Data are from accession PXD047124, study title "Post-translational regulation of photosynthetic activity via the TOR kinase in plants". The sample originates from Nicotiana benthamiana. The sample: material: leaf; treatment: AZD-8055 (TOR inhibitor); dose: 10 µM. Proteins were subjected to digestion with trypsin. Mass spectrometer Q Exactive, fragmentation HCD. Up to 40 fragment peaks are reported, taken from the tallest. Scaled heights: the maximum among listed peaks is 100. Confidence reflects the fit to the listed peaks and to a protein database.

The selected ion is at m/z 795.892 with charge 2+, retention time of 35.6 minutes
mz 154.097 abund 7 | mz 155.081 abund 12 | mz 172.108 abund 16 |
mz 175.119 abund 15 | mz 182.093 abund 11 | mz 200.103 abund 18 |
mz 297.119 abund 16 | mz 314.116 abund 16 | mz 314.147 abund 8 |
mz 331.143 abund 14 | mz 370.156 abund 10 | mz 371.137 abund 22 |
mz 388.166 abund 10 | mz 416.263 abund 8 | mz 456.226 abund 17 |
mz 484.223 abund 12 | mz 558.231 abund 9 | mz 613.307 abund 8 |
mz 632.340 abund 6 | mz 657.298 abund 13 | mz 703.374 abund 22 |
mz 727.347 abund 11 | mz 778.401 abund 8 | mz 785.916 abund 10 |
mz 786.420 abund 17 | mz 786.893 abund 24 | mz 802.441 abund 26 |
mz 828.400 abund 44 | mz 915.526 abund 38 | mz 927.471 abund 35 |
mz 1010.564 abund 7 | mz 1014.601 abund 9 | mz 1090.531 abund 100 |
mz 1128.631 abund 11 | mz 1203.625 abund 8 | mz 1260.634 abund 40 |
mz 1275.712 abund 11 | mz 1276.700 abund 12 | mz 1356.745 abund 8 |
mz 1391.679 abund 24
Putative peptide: QAMGIYVTNYQFR, confident
Molecular formula: C72H107N19O20S | Theoretical neutral mass: 1589.7660 Da | Measured neutral mass: 1589.769 Da
Fragment ions: y8 at 1090.531; y6 at 828.400; y10 at 1260.634; y7 at 927.471; y11 at 1391.679; parent-18^2 at 786.893; b4-17 at 371.137; b2 at 200.103; a2 at 172.108; b3-17 at 314.116; y1 at 175.119; b3 at 331.143; b5-17 at 484.223; y5 at 727.347; b2-18 at 182.093; b4 at 388.166; b4-18 at 370.156; y9 at 1203.625; y4 at 613.307